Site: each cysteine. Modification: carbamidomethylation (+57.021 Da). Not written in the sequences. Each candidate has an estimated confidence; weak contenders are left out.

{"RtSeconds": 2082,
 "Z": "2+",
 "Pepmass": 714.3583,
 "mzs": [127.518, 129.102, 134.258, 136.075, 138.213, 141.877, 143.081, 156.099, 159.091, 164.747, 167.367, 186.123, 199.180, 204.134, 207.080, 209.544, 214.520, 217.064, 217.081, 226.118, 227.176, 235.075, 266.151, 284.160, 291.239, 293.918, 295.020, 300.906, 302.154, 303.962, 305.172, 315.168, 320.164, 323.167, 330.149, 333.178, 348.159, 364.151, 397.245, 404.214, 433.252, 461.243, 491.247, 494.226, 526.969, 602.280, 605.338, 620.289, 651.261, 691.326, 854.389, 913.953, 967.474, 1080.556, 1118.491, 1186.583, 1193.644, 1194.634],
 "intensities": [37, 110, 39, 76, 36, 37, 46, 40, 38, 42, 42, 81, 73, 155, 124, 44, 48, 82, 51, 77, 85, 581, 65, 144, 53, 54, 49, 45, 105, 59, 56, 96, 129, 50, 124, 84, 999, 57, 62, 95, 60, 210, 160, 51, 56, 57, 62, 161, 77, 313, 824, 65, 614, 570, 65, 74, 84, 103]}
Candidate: M[Oxidation]SILIYAESAEGK - 0.99
Elemental formula: C62H102N14O22S | Calculated monoisotopic mass: 1426.7014 Da | Precursor error: +0.5 ppm | Source protein: Electron transfer flavoprotein, alpha subunit (Fjoh_1473, A5FJW0) | Protein positions: 1-13 | Taxon: Flavobacterium johnsoniae | Stretches of unproven order: M1-S2, G12-K13
Fragment ions: {"204.134": "y2", "333.178": "y3", "404.214": "y4", "491.247": "y5", "620.289": "y6", "691.326": "y7", "854.389": "y8", "967.474": "y9", "1080.556": "y10", "1193.644": "y11", "235.075": "b2", "348.159": "b3", "461.243": "b4", "129.102": "y1-H2O", "186.123": "y2-H2O", "315.168": "y3-H2O", "602.280": "y6-H2O", "217.064": "b2-H2O", "284.160": "b3-CH4SO", "330.149": "b3-H2O", "397.245": "b4-CH4SO", "207.080": "a2", "320.164": "a3", "199.180": "internal-IL-CO", "217.081": "internal-ES", "227.176": "internal-IL", "364.151": "internal-YAE", "136.075": "Y immonium"}

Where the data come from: Organism: Flavobacterium johnsoniae UW101. Sample conditions: strain: UW101; extract: SDS-PAGE gel bands, trypsin digest. The proteins were cleaved with trypsin. The mass spectrometer was Orbitrap Fusion Lumos.